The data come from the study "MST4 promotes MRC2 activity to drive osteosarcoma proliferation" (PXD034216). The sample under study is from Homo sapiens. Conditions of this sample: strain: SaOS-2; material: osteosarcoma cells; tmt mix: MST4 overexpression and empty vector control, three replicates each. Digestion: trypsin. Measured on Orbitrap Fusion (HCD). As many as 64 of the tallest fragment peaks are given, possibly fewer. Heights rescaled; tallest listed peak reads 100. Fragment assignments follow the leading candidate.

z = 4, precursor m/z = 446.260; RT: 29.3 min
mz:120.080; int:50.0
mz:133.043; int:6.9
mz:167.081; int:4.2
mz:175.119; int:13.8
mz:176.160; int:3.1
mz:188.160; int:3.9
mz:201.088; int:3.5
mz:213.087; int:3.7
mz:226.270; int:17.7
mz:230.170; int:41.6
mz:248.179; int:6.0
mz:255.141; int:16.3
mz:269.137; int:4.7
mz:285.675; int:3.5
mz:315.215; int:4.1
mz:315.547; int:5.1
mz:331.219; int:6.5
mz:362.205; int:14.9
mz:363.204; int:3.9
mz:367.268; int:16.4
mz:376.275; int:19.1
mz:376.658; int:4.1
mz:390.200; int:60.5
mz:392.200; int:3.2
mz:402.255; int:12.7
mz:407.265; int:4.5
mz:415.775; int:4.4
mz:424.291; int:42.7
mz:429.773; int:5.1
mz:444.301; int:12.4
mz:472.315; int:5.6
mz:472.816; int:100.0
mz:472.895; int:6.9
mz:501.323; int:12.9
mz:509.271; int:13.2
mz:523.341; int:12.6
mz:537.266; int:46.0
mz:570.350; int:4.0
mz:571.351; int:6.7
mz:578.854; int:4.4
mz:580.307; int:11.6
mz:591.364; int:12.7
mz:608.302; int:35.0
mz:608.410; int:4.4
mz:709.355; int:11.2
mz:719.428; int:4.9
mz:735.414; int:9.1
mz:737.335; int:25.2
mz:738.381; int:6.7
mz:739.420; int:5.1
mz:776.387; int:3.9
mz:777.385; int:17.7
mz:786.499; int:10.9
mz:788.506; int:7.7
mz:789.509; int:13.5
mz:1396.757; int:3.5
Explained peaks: 120.080 imm(F), 133.043 imm(C(cam)), 201.088 int. AE, 230.170 tag ion, 315.547 y4+++, 362.205 a1, 367.268 y2++, 376.275 y1, 390.200 b1, 415.775 y3-NH3++, 424.291 y3++, 472.816 y4++, 509.271 a2, 523.341 y5++, 537.266 b2, 578.854 y6-H2O++, 580.307 a3, 608.302 b3
Match: (tmt)-C(cam)FAETPNK(tmt)K(tmt)
Match confidence: very high
Also possible: none
Monoisotopic mass: 1781.0114 Da; Backbone bonds with an ion: 8 of 8; Measured neutral mass: 1781.011 Da